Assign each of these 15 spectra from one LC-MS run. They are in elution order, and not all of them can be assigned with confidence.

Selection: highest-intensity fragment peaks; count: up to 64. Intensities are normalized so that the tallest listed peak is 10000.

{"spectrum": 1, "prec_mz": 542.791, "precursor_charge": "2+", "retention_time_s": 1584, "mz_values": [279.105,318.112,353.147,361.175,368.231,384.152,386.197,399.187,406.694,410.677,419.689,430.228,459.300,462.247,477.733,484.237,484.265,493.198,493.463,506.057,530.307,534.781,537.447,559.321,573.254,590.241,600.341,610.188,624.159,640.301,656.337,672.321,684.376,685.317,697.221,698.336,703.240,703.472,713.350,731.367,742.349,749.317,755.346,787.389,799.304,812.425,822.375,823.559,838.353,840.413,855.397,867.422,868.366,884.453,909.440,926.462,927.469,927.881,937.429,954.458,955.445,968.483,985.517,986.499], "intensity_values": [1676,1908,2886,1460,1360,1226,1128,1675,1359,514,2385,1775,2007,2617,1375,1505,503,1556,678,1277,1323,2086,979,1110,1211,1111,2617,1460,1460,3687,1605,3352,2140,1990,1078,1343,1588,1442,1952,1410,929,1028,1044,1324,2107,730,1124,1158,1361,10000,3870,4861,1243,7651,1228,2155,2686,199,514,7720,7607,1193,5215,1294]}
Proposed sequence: unknown

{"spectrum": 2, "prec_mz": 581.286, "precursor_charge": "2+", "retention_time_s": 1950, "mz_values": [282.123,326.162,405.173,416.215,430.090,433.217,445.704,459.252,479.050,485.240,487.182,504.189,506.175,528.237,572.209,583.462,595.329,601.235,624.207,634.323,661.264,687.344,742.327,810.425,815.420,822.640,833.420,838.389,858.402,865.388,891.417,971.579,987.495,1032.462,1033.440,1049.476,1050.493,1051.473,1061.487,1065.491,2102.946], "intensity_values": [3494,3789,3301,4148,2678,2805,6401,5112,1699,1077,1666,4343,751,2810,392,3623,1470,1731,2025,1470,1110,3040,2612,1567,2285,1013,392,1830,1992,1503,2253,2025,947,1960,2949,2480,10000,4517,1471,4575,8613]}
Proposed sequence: no peptide assigned

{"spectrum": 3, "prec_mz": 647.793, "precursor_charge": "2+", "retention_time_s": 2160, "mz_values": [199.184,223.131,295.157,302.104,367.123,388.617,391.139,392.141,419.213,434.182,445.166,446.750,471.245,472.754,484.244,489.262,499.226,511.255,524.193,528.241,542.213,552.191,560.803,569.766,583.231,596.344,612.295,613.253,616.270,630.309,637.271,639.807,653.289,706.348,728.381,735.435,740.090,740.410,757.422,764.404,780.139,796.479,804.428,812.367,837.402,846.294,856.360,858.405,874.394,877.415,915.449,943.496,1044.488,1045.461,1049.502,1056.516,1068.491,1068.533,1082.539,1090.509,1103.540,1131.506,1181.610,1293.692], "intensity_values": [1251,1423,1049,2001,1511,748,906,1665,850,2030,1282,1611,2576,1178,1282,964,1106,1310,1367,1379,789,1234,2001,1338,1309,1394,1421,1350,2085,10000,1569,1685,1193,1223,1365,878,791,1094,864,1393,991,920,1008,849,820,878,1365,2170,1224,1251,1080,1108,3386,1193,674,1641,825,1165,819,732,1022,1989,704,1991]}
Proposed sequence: no peptide assigned

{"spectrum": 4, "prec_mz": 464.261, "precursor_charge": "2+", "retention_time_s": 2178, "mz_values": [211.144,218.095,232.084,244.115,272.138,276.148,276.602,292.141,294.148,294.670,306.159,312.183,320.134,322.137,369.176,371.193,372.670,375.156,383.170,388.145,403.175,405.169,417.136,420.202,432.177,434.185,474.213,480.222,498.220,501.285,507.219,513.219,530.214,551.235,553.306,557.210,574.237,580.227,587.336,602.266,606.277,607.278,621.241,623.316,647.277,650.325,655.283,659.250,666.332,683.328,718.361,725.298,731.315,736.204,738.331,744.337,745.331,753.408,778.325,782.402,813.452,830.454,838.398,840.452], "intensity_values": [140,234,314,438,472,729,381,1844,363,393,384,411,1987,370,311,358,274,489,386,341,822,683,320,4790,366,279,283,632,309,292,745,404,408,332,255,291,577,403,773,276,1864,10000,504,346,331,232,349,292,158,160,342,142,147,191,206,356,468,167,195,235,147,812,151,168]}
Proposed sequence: unassigned

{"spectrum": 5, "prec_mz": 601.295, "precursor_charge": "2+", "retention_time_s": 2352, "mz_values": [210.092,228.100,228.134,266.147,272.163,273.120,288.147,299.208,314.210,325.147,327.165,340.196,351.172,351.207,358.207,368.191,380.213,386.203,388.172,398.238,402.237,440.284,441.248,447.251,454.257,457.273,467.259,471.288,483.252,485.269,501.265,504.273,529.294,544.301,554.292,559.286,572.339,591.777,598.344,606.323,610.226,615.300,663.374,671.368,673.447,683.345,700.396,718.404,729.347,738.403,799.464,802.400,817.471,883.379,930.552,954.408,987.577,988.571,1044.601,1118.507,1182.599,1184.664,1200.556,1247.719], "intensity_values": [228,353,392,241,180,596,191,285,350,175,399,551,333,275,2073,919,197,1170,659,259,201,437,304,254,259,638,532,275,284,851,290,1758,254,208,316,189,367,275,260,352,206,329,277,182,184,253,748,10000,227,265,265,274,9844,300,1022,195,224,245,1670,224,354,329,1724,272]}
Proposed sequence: none found

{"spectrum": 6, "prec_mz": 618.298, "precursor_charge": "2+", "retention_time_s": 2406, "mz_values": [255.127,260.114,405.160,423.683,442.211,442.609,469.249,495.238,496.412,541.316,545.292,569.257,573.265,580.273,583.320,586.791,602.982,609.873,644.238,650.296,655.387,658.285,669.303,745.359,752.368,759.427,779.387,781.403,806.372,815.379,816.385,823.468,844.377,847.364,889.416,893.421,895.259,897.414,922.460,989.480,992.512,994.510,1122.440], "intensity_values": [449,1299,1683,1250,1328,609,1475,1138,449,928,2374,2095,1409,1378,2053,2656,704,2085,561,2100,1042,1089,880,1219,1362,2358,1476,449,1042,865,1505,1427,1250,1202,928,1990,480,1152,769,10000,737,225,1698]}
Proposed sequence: not identified

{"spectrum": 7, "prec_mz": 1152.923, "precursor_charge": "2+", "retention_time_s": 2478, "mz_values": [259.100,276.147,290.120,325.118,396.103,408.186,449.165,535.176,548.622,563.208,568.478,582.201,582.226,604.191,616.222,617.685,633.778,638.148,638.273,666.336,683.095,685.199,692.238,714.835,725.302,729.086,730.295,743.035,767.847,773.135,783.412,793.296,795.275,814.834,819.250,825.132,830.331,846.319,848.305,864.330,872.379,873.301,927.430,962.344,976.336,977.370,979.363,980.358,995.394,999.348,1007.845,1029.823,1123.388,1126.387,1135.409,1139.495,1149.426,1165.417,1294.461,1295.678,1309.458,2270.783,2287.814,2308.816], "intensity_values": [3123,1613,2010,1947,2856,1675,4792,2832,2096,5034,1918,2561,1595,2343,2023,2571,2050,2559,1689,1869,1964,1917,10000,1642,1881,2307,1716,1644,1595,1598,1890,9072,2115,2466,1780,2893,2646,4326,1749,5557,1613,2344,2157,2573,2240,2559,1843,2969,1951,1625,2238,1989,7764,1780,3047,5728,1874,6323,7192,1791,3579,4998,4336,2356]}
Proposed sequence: none found

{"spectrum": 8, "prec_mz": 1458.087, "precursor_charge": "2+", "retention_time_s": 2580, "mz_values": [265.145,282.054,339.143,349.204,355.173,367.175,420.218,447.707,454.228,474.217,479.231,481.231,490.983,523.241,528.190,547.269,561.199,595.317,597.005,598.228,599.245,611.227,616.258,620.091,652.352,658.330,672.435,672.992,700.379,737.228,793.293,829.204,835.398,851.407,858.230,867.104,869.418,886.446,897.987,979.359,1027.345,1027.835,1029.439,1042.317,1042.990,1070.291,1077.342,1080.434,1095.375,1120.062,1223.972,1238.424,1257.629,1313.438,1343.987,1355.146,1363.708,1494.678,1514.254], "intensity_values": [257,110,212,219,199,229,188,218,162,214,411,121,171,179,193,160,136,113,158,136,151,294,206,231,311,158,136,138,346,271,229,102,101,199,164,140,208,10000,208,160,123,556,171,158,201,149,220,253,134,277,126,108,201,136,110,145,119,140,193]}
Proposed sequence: no peptide assigned

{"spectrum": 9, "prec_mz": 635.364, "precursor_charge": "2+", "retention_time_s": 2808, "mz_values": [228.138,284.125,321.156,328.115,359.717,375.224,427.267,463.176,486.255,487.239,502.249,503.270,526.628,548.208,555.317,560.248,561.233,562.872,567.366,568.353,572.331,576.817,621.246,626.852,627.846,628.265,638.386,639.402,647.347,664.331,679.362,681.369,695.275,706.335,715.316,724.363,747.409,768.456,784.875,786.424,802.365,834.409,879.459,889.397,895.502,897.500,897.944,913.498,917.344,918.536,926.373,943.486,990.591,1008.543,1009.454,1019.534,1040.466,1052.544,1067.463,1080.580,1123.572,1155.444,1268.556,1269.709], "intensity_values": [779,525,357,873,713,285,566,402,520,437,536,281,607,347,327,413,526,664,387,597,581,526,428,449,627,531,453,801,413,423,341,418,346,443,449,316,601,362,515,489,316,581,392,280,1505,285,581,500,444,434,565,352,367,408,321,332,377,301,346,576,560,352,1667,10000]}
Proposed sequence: RLSPIAEQLDK
Match confidence: 0.30
Alternatives: -
Ion assignments: 375.224 = y(3) | 486.255 = y(4)-NH3 | 567.366 = b(5) | 626.852 = precursor-NH3^2 | 895.502 = b(8) | 913.498 = y(8) | 990.591 = b(9)-H2O | 1269.709 = precursor

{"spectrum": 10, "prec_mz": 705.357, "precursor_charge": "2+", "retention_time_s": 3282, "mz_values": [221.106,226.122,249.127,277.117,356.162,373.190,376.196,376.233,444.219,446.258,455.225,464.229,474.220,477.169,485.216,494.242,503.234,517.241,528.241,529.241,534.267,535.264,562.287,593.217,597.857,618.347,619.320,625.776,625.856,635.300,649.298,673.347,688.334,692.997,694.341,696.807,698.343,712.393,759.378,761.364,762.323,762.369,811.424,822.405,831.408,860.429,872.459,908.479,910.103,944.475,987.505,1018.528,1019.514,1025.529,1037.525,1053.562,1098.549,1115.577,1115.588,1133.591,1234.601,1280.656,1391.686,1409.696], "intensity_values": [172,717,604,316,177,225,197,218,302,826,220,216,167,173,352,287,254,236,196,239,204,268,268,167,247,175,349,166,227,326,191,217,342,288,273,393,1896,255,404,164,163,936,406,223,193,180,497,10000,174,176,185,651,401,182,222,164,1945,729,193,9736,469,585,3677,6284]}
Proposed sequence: unidentified

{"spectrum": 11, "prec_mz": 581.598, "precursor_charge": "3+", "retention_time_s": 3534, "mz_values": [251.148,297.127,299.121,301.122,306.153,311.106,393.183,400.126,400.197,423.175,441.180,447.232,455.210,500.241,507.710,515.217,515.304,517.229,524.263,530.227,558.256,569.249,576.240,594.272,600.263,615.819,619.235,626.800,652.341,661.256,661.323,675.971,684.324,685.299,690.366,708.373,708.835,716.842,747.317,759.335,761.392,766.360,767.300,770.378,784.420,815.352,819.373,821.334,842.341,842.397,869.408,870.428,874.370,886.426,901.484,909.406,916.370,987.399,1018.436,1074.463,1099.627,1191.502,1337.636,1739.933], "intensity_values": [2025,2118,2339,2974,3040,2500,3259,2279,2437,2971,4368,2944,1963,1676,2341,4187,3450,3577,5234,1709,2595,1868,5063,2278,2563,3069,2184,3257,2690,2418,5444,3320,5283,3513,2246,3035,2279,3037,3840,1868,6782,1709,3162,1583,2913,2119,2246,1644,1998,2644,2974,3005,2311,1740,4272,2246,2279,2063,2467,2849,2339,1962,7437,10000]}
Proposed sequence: YM[Oxidation]PESMDIVHYVDK
Match confidence: 0.60
Alternatives: -
Ion assignments: 311.106 = b(2) | 524.263 = y(4) | 661.323 = y(5) | 716.842 = y(12)^2

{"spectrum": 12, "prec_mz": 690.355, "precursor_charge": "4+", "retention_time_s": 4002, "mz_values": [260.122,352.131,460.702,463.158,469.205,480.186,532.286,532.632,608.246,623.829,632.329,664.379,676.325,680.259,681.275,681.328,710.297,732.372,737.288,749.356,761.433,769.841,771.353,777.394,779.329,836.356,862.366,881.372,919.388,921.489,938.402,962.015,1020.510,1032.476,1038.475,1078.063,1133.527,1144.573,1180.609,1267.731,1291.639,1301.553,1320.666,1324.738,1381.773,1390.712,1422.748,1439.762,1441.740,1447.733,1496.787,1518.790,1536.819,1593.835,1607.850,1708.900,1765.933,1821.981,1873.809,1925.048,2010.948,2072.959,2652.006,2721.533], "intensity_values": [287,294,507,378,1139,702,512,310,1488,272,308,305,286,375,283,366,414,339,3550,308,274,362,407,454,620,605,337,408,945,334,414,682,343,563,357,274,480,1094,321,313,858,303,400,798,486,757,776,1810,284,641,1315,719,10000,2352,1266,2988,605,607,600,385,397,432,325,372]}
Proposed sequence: not identified

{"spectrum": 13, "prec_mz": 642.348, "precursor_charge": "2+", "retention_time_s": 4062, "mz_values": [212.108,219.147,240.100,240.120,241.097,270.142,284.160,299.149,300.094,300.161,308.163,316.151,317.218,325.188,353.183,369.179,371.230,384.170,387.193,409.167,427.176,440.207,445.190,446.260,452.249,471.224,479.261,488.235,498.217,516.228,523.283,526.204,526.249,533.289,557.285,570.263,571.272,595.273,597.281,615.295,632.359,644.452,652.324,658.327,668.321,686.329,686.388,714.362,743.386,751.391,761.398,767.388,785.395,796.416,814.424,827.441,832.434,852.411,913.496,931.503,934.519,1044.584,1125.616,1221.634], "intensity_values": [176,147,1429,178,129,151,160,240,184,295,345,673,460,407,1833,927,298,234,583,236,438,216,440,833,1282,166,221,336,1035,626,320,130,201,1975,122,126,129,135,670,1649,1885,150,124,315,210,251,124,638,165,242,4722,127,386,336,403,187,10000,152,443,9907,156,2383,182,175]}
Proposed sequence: unassigned

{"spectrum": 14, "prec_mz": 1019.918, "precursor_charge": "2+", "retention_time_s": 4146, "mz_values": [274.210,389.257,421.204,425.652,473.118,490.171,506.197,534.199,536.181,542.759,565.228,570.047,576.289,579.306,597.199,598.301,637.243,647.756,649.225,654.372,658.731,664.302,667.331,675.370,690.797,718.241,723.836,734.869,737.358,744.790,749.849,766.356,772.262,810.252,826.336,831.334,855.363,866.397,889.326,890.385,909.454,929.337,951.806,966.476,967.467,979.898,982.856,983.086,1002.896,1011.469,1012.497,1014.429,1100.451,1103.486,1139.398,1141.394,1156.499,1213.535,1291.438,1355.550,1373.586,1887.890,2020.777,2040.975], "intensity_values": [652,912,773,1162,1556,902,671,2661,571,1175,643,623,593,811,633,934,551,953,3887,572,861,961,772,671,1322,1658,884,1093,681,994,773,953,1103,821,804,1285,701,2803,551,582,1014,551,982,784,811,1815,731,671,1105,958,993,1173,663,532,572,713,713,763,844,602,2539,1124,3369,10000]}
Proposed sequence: C[Carbamidomethyl]LNYDC[Carbamidomethyl]LSM[Oxidation]ENYEGVR
Match confidence: 0.90
Alternatives: -
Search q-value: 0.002
Residues the ladder does not order: C1-N3, Y4-D5, S8-M9, N11-R16
Ion assignments: 534.199 = b(4)-NH3 | 649.225 = b(5)-NH3 | 737.358 = y(6) | 826.336 = y(13)^2 | 866.397 = y(7) | 1100.451 = y(9) | 1213.535 = y(10) | 1355.550 = y(11)-H2O | 1373.586 = y(11)

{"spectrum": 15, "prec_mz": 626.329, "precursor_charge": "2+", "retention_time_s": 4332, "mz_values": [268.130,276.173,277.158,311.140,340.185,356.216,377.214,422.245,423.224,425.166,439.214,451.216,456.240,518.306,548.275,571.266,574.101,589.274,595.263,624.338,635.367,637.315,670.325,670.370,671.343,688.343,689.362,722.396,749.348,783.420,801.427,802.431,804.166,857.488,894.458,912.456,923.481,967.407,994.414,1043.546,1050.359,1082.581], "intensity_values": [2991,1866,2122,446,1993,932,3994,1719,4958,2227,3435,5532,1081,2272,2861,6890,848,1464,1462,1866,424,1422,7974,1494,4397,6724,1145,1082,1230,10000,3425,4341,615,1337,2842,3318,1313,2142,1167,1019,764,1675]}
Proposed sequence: unknown

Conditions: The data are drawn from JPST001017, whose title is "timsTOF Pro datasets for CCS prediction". Organism of origin: Escherichia coli. Tryptic digest of Escherichia coli proteins was fractionated by strong cation exchange (SCX) StageTips and measured on a trapped ion mobility instrument. The data serve to test a model that predicts peptide collision cross section (CCS) values. Peptides were produced with trypsin as the protease. Spectrometer: timsTOF Pro.